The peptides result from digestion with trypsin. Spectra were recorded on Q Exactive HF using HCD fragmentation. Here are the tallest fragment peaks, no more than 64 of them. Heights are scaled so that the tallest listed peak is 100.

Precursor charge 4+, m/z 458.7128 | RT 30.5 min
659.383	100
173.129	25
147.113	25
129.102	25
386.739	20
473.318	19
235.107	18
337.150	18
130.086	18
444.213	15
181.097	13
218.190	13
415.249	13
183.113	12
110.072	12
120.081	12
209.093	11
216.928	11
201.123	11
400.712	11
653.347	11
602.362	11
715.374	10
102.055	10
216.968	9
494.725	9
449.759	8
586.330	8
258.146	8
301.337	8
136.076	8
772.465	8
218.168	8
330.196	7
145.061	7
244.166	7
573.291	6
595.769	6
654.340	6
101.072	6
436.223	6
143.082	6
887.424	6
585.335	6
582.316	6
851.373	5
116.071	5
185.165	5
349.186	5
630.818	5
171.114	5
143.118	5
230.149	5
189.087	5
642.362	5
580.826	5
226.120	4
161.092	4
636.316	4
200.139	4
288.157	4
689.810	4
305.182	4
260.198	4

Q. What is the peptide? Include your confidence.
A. EPQVSTTTHYN(deam)HMGTK
P(correct): 95%

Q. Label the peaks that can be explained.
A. 101.072 immonium Q, 102.055 a1, 110.072 immonium H, 116.071 y2-NH3²⁺, 129.102 y1-H2O, 130.086 y1-NH3, 136.076 immonium Y, 147.113 y1, 209.093 b2-H2O, 230.149 y2-H2O, 288.157 y3-NH3, 305.182 y3, 337.150 b3-H2O, 436.223 y4, 494.725 y8²⁺, 573.291 y5, 595.769 y10²⁺, 689.810 y12²⁺, 851.373 y7